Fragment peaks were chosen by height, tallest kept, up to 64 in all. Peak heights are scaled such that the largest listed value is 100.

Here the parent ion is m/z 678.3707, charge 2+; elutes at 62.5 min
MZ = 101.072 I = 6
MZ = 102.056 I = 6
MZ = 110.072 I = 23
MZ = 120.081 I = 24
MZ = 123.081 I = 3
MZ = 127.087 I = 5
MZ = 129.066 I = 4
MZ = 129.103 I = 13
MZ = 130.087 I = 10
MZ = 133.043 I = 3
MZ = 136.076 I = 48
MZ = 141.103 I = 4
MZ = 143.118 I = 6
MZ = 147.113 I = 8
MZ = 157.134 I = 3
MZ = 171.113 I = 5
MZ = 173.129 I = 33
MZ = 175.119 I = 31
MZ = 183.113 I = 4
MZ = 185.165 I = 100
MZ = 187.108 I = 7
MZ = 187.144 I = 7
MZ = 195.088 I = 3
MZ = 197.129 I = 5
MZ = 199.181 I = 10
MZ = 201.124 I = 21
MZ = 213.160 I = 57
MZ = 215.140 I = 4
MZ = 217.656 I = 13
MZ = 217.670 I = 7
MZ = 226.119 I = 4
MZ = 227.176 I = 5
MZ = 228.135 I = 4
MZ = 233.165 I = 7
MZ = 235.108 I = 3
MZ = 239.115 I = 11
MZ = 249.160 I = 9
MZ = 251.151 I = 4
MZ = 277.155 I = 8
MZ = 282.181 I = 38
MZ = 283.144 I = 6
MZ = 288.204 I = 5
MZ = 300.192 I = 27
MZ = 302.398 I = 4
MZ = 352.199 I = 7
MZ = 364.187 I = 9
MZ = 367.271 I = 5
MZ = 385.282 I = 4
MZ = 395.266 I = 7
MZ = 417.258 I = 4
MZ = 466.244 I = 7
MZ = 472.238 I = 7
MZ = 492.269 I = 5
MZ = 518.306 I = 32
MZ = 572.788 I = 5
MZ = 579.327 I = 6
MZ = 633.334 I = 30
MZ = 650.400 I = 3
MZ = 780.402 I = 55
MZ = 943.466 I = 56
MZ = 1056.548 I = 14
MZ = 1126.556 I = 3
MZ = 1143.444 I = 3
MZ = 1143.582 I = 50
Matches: {"LVSLYFDTK[GG]R": 0.99}
Modifications: a diglycine remnant of ubiquitin on K9 | Calculated mass: 1354.7245 Da | Backbone bonds with an ion: 8 of 9 | Organism: Homo sapiens | Precursor neutral mass: 1354.727 Da | Stretches of unproven order: L1-V2
Ion assignments: 175.119: y1, 417.258: y2, 518.306: y3, 633.334: y4, 780.402: y5, 943.466: y6, 472.238: y6^2, 1056.548: y7, 1143.582: y8, 213.160: b2, 300.192: b3, 1126.556: y8-NH3, 282.181: b3-H2O, 395.266: b4-H2O, 185.165: a2, 173.129: int. SL-CO, 183.113: int. SL-H2O, 187.108: int. VS, 201.124: int. SL, 249.160: int. LY-CO, 277.155: int. LY, 364.187: int. SLY, 120.081: immonium F, 136.076: immonium Y

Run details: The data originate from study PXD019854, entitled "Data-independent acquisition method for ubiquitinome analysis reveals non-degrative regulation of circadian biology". The sample comes from Homo sapiens. Conditions of this sample: strain: U2OS; material: cells; treatment: MG132 (proteasome inhibitor); dose: 10 µM; time: 4 h; medium: DMEM with 10% fetal bovine serum; extract: diGly (K-ε-GG) antibody enrichment; fraction: pool P2. Proteins were subjected to digestion with trypsin. Tandem mass spectra were obtained on Q Exactive by means of HCD fragmentation.